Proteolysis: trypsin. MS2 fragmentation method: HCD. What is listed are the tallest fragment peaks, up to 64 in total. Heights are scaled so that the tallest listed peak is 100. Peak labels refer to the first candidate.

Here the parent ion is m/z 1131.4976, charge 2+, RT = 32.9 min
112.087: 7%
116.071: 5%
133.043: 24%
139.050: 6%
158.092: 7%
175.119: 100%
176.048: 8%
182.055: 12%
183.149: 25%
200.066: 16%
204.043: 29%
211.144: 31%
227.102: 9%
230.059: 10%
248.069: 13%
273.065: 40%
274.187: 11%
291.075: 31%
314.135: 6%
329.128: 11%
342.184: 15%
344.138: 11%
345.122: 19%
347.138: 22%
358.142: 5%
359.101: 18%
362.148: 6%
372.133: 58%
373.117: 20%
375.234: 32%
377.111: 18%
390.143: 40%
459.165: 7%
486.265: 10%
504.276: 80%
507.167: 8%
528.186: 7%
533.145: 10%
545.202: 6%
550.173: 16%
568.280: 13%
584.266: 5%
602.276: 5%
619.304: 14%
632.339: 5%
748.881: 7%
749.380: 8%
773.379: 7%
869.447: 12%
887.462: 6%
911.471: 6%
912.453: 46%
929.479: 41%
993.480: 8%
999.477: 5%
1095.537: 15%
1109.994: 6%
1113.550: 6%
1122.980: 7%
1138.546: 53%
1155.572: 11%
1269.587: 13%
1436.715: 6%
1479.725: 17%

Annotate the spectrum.
y1 +R = 175.119 | y2 +V = 274.187 | y3 +T = 375.234 | y4 +E = 504.276 | y5 +D = 619.304 | y8 +PGR = 929.479 | y10 +PE = 1155.572 | y13++ +PIM = 748.881 | b1 +(carb)-C(cam) = 204.043 | b2 +S = 291.075 | b3 +V = 390.143 | b4 +C(cam) = 550.173 | y1-NH3 = 158.092 | y4-H2O = 486.265 | y5-NH3 = 602.276 | y8-H2O = 911.471 | y8-NH3 = 912.453 | y10-NH3 = 1138.546 | y11-NH3 = 1269.587 | y13-NH3 = 1479.725 | b2-H2O = 273.065 | b3-H2O = 372.133 | a1 = 176.048 | a3 = 362.148 | p-NH3++ = 1122.980 | PI-CO internal = 183.149 | PI internal = 211.144 | EP internal = 227.102 | C(cam)S-H2O internal = 230.059 | C(cam)S internal = 248.069 | SEP internal = 314.135 | SVC(cam)-H2O internal = 329.128 | PIM internal = 342.184 | SVC(cam) internal = 347.138 | MPE internal = 358.142 | C(cam)SE-H2O internal = 359.101 | C(cam)SE internal = 377.111 | PIMPE internal = 568.280 | imm R-NH3 = 112.087 | imm C(cam) = 133.043 | y13++ isotope = 749.380

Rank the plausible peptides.
(carb)-C(cam)SVC(cam)SEPIMPEPGRDETVR
Match confidence: 0.99

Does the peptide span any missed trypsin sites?
1; cleavage was missed after R14.

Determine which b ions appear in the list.
b1, b2, b3 and b4.